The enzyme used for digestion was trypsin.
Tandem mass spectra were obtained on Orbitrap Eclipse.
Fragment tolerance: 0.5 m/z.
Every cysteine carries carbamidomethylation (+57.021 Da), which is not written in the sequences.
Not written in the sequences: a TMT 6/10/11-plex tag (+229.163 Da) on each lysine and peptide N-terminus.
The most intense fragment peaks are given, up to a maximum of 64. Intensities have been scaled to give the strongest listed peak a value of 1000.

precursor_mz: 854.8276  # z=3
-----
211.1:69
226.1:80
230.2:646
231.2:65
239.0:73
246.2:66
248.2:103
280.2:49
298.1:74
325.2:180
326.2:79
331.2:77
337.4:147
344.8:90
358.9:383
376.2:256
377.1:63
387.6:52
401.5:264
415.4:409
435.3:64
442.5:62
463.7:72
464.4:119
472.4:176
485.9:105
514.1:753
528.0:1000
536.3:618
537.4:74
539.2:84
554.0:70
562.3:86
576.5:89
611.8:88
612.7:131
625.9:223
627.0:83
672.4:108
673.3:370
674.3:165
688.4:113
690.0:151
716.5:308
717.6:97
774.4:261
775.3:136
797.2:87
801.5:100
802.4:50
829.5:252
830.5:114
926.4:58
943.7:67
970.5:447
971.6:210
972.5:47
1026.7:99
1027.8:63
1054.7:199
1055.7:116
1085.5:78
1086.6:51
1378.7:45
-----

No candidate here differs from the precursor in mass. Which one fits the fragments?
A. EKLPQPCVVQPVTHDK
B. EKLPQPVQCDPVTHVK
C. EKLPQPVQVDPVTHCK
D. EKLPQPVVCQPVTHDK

EKLPQPVQVDPVTHCK, listed as C. Matches among the b and y ions: 12 for A, 14 for B, 22 for C and 12 for D.

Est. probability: 0.99
Fragment ions: 331.2: a1, 337.4: y3++, 358.9: b2++, 376.2: y1, 377.1: y1 isotope, 415.4: b3++, 485.9: y6++, 528.0: b5++, 536.3: y2, 537.4: y2 isotope, 576.5: b6++, 625.9: b7++, 673.3: y3, 674.3: y3 isotope, 688.4: a2, 690.0: b8++, 716.5: b2, 717.6: b2 isotope, 774.4: y4, 775.3: y4 isotope, 797.2: b10++, 801.5: a3, 829.5: b3, 830.5: b3 isotope, 926.4: b4, 970.5: y6, 971.6: y6 isotope, 1054.7: b5, 1055.7: b5 isotope, 1085.5: y7, 1086.6: y7 isotope, 1378.7: b8